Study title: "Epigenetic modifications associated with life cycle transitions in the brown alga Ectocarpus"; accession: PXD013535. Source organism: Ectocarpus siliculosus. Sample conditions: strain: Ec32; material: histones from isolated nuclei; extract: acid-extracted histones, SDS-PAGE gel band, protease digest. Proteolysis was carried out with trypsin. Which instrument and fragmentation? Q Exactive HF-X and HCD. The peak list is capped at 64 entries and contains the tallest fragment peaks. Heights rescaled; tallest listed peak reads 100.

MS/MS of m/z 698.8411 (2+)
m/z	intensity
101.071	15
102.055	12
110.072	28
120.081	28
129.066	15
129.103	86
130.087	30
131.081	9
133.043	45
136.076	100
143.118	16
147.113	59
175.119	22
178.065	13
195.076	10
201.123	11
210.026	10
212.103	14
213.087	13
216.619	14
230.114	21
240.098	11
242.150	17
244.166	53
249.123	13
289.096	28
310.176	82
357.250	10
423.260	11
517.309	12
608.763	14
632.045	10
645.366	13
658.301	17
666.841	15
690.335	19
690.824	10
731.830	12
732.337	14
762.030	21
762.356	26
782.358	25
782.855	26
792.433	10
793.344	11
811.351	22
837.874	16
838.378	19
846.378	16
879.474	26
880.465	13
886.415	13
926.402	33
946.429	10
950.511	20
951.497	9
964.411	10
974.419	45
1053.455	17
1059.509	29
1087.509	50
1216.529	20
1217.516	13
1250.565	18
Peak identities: 147.113 [y(1)], 310.176 [y(2)], 423.260 [y(3)], 811.351 [b(7)], 974.419 [b(8)], 1087.509 [b(9)], 1250.565 [b(10)], 129.103 [y(1)-H2O], 130.087 [y(1)-NH3], 793.344 [b(7)-H2O], 946.429 [a(8)], 1059.509 [a(9)], 690.335 [parent-NH3++], 102.055 [imm E], 136.076 [imm Y]
Sequence: RTESYSSYIYK
How sure: likely
Observed mass: 1395.668 Da